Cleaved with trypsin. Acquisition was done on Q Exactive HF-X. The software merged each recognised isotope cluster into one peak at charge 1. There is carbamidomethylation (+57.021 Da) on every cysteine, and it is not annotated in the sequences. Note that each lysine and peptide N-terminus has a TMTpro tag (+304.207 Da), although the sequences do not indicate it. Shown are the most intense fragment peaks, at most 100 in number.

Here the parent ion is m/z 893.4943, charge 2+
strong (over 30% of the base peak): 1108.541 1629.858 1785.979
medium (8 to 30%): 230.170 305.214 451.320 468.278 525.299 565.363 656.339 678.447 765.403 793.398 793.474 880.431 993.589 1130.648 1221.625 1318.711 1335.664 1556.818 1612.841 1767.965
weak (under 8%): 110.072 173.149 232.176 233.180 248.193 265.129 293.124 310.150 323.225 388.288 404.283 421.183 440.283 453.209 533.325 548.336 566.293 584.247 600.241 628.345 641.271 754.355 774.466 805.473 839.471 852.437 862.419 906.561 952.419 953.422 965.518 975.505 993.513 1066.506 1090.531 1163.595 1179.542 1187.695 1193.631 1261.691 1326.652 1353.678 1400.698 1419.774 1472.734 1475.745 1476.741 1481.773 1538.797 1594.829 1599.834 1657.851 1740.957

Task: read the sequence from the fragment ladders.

The precursor ion at m/z 893.4943 carries charge 2+, so its neutral mass is 1784.974 Da.

Here is the y series, read from the C-terminus and starting from water plus a proton (19.018):
y1 451.320: +432.302 = K(+304.21)
y2 565.363: +114.043 = N
y3 678.447: +113.084 = L/I
y4 793.474: +115.027 = D
y5 906.561: +113.087 = L/I
y6 993.589: +87.028 = S
y7 1130.648: +137.059 = H
y8 1261.691: +131.043 = M
y9 1318.711: +57.020 = G
Remainder from the last y ion to MH+: 467.27 = Y with the terminal +304.21

b series, read from the N-terminus, starting from a proton (1.007):
b1 468.278: +467.271 = Y with the terminal +304.21
b2 525.299: +57.021 = G
b3 656.339: +131.040 = M
b4 793.398: +137.059 = H
b5 880.431: +87.033 = S
b6 993.513: +113.082 = L/I
b7 1108.541: +115.028 = D
b8 1221.625: +113.084 = L/I
b9 1335.664: +114.039 = N
From the last b ion up to MH+ less water: 432.31 = K(+304.21)

The sequence assigned to this spectrum is YGMHSLDINK, and its computed mass is 1784.974 Da. The steps do not tell L from I, so the letters chosen there are not shown by the ladders.

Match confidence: very strong
Assigned peaks:
m/z 110.072: H immonium
m/z 305.214: intact tag
m/z 440.283: a1
m/z 451.320: y1
m/z 453.209: int(HSLD)
m/z 468.278: b1
m/z 525.299: b2
m/z 548.336: y2-NH3
m/z 565.363: y2
m/z 628.345: a3
m/z 656.339: b3
m/z 678.447: y3
m/z 765.403: a4
m/z 793.398: b4
m/z 793.474: y4
m/z 852.437: a5
m/z 862.419: b5-H2O
m/z 880.431: b5
m/z 906.561: y5
m/z 965.518: a6
m/z 975.505: b6-H2O
m/z 993.513: b6
m/z 993.589: y6
m/z 1090.531: b7-H2O
m/z 1108.541: b7
m/z 1130.648: y7
m/z 1193.631: a8
m/z 1221.625: b8
m/z 1261.691: y8
m/z 1318.711: y9
m/z 1335.664: b9
m/z 1785.979: prec